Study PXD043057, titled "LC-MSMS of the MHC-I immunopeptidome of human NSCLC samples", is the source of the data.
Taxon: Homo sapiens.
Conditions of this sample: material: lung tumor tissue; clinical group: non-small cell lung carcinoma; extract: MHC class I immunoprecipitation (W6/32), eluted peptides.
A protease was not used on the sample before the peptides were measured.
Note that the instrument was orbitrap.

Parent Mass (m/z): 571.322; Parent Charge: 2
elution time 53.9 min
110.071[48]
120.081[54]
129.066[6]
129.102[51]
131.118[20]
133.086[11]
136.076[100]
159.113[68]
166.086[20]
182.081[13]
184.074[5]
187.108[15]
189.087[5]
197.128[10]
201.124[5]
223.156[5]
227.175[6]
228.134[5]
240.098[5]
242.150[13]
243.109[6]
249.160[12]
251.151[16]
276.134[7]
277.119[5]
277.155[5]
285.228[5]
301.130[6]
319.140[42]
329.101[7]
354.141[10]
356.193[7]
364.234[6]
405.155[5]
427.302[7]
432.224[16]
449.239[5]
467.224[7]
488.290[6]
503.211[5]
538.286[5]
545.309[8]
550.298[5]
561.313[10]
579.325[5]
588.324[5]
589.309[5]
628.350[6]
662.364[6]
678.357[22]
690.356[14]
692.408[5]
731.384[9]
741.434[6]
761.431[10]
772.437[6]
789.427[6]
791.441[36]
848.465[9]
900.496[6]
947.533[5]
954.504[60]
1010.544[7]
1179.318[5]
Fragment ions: {"imm(Y)": 136.076, "imm(H)": 110.071, "y2": 319.140, "y3": 432.224, "b2": 242.150, "y1": 182.081, "y4": 545.309, "internal QNL": 356.193, "b4-NH3": 467.224, "y6": 772.437, "y2-H2O": 301.130, "y7": 900.496, "internal ILH": 364.234, "b6-H2O": 692.408, "b5-H2O": 579.325}
Peptide: IQQNLILHY [99%]
Modifications: none | Theoretical neutral mass: 1140.6291 Da | Share of listed intensity explained: 32% | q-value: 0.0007 | Stretches of unproven order: I1-Q2, N4-L5
Looks chimeric with: SVYLQREVF (2+, m/z 570.81): y1 166.086, b2 187.108, y4 550.298, y5 678.357, y6 791.441, y7 954.504